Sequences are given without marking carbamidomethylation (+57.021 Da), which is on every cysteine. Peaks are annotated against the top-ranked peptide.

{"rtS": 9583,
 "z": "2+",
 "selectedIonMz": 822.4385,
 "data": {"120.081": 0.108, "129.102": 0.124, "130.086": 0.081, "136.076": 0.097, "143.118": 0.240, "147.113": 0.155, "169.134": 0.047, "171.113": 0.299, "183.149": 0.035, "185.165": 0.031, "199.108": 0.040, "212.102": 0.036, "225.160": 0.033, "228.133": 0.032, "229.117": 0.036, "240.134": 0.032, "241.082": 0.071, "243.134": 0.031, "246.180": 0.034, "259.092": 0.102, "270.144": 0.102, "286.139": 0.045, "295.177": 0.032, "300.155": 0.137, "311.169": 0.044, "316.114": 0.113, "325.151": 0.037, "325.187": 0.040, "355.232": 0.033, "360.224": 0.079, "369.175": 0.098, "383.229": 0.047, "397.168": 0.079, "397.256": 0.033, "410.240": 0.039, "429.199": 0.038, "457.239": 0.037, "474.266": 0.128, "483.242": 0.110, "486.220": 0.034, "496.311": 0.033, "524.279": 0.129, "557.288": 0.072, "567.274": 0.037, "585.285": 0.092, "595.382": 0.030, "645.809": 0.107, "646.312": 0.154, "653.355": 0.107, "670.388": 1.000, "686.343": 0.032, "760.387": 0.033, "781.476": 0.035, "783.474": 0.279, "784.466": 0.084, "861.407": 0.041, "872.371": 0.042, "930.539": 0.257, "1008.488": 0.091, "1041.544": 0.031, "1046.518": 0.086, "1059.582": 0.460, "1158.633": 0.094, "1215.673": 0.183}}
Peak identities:
- y1, 147.113
- y2, 246.180
- y3, 360.224
- y4, 474.266
- y6, 670.388
- y7, 783.474
- y8, 930.539
- y9, 1059.582
- y11, 1215.673
- b2, 171.113
- b3, 300.155
- b4, 429.199
- b5, 486.220
- b6, 585.285
- b8, 861.407
- y1-H2O, 129.102
- y1-NH3, 130.086
- y4-NH3, 457.239
- y6-NH3, 653.355
- b6-H2O, 567.274
- a2, 143.118
- internal-VE, 229.117
- internal-EE-H2O, 241.082
- internal-LE, 243.134
- internal-EE, 259.092
- internal-EGV, 286.139
- internal-PVN, 311.169
- internal-EEG, 316.114
- internal-PVNNV, 524.279
- F immonium, 120.081
First choice: GLEEGVEFLPVNNVK (prob. 0.99)
Modified residues: none | Error: +3.5 ppm | Explained intensity: 70% | Cleavages seen: 12 of 14 | From protein: Suppressor of tumorigenicity 14 protein (ST14, Q9Y5Y6) | Order not fixed by the main ion series: G1-L2, P10-V11

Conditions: Species: Homo sapiens. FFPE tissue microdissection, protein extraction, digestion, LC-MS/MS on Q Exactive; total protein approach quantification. The sample: material: colorectal tissue, microdissected cells (FFPE); clinical group: adenoma. Fragmentation: HCD.